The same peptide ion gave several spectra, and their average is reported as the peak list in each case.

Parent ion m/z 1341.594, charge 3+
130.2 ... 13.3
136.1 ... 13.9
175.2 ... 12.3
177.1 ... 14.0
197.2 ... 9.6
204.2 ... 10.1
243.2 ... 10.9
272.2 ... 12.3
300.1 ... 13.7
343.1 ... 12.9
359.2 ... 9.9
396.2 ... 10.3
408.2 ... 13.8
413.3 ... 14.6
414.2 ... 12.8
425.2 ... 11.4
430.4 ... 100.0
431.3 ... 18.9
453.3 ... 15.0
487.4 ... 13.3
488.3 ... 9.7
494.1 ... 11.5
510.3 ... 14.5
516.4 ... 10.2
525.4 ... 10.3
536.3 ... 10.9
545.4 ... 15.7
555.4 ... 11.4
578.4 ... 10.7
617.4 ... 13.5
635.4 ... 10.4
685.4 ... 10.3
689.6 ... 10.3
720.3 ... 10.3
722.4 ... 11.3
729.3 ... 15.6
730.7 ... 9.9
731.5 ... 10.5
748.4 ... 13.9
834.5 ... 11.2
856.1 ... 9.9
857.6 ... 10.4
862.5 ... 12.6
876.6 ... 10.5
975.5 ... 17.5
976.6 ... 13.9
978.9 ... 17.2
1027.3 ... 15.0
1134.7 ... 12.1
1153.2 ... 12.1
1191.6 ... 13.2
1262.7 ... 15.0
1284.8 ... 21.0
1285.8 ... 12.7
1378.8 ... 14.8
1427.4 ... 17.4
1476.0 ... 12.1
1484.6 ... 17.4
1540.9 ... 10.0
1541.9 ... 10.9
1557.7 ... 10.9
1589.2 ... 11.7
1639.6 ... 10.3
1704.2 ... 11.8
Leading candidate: GFNGQLEFYNVDELETMATGEHFMATDIMWDPTGR
Estimated confidence: 90%
PTMs: none | Theoretical neutral mass: 4021.7597 Da | Bonds covered: 14 of 34 | Residues whose order the peaks leave open: G1-L6, F8-Y9, V11-E15, T16-H22, F23-M24, T26-D27, P32-G34
Peak identities: 136.1 is Y immonium | 175.2 is y1 | 177.1 is a2 | 359.2 is b4-NH3 | 413.3 is y4-NH3 | 430.4 is y4 | 431.3 is y4 M+1 | 545.4 is y5 | 617.4 is b6 | 731.5 is y6 | 862.5 is y7 | 876.6 is b8-NH3 | 975.5 is y8 | 976.6 is y8 M+1 | 1134.7 is y20^2 | 1191.6 is y10 | 1262.7 is y11 | 1427.4 is y25^2 | 1484.6 is y26^2 | 1540.9 is y13 | 1541.9 is y13 M+1 | 1639.6 is y28^2

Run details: The sample was prepared from Zea mays. The spectra were recorded with HCD fragmentation. Fragment tolerance: 0.5 m/z.